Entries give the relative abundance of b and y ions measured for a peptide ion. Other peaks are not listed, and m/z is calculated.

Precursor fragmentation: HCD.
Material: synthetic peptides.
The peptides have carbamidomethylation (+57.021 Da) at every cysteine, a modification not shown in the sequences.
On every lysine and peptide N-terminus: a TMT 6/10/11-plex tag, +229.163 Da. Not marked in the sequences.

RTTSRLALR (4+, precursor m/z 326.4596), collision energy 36
175.119	100	y1
193.639	6	b1++
277.838	12	b5+++
288.203	29	y2
338.203	5	b4++
358.232	21	y6++
359.240	59	y3
408.756	20	y7++
459.280	11	y8++
472.324	36	y4
675.399	7	b4

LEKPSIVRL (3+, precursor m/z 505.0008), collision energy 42
132.102	3	y1
288.203	6	y2
343.254	16	b1
387.271	6	y3
415.281	43	b3++
472.297	27	b2
507.323	100	b5++
521.353	16	y7++
563.865	58	b6++
585.874	28	y8++
587.388	5	y5
613.400	32	b7++
684.440	29	y6

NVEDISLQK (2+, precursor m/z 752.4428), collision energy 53
344.213	100	b1
376.276	14	y1
443.282	17	b2
504.334	5	y2
572.324	13	b3
617.418	1	y3
687.351	39	b4
704.450	1	y4
800.435	2	b5
887.467	1	b6

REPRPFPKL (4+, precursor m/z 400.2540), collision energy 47
132.102	28	y1
193.639	87	b1++
256.827	17	b4+++
258.161	66	b2++
289.178	13	b5+++
306.687	30	b3++
338.201	9	b6+++
370.552	6	b7+++
384.738	9	b4++
386.271	100	b1
433.264	13	b5++
489.360	70	y2
506.798	6	b6++
515.314	23	b2
542.347	4	y7++
555.325	23	b7++
586.413	49	y3
612.367	55	b3
733.481	4	y4

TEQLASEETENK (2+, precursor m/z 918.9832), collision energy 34
331.218	34	b1
376.276	40	y1
460.260	69	b2
490.319	43	y2
588.319	100	b3
619.361	18	y3
701.403	58	b4
720.409	30	y4
772.440	46	b5
849.452	17	y5
859.472	20	b6
978.494	12	y6
988.515	23	b7
1065.526	29	y7
1117.557	23	b8
1136.563	30	y8
1218.605	8	b9
1249.647	12	y9
1347.648	9	b10
1377.706	6	y10
1461.691	7	b11
1506.749	5	y11

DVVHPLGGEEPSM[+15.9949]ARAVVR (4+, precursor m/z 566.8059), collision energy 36
175.119	14	y1
274.187	1	y2
336.219	1	y6++
340.700	32	b4++
345.197	9	b1
373.256	1	y3
389.226	8	b5++
444.266	30	b2
445.768	5	b6++
474.279	2	b7++
501.779	14	y9++
502.790	3	b8++
528.944	14	y15+++
543.334	100	b3
566.301	20	y10++
567.311	42	b9++
574.630	1	y16+++
630.822	2	y11++
631.323	2	b16+++
631.833	8	b10++
659.333	7	y12++
680.393	61	b4
687.843	65	y13++
697.368	1	b18+++
744.385	29	y14++
792.912	16	y15++

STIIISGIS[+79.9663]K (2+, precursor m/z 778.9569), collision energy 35
317.202	40	b1
376.276	81	y1
418.250	51	b2
531.334	100	b3
644.418	97	b4
757.502	52	b5
844.534	22	b6
901.556	13	b7
1014.640	11	b8

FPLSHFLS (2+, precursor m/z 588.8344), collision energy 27
110.071	6	imm H
219.134	1	y2
366.202	2	y3
377.239	3	b1
406.237	68	b5++
479.771	100	b6++
503.261	2	y4
536.313	51	b7++
587.375	3	b3
674.407	11	b4
800.430	1	y7
811.466	10	b5
958.535	1	b6

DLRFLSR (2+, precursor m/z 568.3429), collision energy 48
175.119	98	y1
262.151	20	y2
339.706	5	y5++
345.197	100	b1
375.235	25	y3
396.248	22	y6++
458.281	32	b2
522.303	44	y4
614.382	5	b3
791.489	4	y6

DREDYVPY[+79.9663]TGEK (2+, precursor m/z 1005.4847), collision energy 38
345.197	19	b1
376.276	56	y1
501.298	15	b2
505.318	10	y2
562.340	23	y3
630.341	13	b3
663.387	16	y4
745.368	100	b4
833.390	9	y11++
908.431	32	b5
1003.470	66	y6
1007.500	35	b6
1102.538	11	y7
1265.602	13	y8
1634.694	3	b11